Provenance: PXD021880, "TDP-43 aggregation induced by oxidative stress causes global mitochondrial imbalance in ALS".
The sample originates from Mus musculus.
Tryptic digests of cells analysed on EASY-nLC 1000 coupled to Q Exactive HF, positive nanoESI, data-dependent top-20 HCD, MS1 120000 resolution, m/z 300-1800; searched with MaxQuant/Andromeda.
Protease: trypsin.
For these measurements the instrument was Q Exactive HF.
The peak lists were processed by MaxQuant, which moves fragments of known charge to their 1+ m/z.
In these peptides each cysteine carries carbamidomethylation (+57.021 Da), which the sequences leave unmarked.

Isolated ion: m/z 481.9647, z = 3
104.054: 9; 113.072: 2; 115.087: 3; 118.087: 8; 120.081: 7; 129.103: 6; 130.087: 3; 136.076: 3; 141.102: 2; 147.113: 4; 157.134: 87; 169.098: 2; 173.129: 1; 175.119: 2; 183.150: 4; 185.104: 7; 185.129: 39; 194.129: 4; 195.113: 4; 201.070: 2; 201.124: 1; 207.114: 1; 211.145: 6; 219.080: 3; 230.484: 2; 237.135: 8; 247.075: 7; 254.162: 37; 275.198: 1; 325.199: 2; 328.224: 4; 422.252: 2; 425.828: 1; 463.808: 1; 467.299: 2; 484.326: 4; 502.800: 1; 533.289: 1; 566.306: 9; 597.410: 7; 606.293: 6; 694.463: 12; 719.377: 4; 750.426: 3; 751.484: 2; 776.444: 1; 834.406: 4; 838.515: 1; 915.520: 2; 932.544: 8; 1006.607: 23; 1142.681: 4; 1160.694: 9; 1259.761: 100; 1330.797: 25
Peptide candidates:
- IAPRPASGPIRPIV (very strong)
PTMs: none
Explained intensity: 76%
Cleavages seen: 10 of 13
Observed mass: 1442.872 Da
What each peak is:
y12: 1259.761
a2: 157.134
b2: 185.129
internal-PR: 254.162
y13: 1330.797
y10: 1006.607
y6: 694.463
internal-PRPASG: 566.306
y1: 118.087
y5: 597.410
internal-PI: 211.145
y3: 328.224
internal-PI-CO: 183.150
y4: 484.326
b8: 750.426
internal-AP: 169.098
internal-AP-CO: 141.102
internal-APR: 325.199
y7: 751.484
internal-APRP: 422.252
y4-NH3: 467.299
y8: 838.515